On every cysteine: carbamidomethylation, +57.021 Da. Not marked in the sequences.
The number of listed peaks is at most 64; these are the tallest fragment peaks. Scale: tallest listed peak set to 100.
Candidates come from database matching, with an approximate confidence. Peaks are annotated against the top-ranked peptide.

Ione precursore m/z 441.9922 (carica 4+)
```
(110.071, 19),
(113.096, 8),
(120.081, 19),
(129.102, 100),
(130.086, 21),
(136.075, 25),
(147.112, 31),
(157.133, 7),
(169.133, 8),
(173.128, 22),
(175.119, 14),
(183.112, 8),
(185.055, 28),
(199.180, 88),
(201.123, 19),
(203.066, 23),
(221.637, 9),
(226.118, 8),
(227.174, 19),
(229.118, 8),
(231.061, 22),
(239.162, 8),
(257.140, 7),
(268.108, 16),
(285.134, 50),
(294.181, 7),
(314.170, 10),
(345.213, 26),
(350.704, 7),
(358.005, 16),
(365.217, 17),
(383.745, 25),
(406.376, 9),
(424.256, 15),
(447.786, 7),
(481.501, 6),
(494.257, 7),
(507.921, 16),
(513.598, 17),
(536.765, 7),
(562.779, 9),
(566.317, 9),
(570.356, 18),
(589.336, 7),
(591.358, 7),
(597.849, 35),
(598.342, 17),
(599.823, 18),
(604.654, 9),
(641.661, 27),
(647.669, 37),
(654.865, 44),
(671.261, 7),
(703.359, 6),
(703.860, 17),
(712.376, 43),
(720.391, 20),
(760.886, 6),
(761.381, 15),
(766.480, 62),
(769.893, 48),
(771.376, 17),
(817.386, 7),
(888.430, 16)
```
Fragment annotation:
y1: 147.112
y3: 345.213
y4^2: 221.637
y5: 570.356
y7: 766.480
y7^2: 383.745
y8^2: 447.786
y11^2: 597.849
y12^2: 654.865
y13^2: 712.376
y14^2: 769.893
y14^3: 513.598
b2: 227.174
y1-H2O: 129.102
y1-NH3: 130.086
y4-H2O: 424.256
y11-NH3^2: 589.336
y13-NH3^2: 703.860
y14-H2O^2: 760.886
y14-NH3^2: 761.381
a2: 199.180
internal LD-CO: 201.123
internal DD-CO: 203.066
internal LD: 229.118
internal DD: 231.061
Peptide matches:
  LLDDNGQDKPVKPPTK (99%)
Monoisotopic mass: 1763.9418 Da | Error: -1.2 ppm | Share of listed intensity explained: 57% | Source protein: Calpastatin (CAST, P20810) | Protein's organism: Homo sapiens | Measured neutral mass: 1763.940 Da

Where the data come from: Material from Homo sapiens was analysed. These are HCD spectra.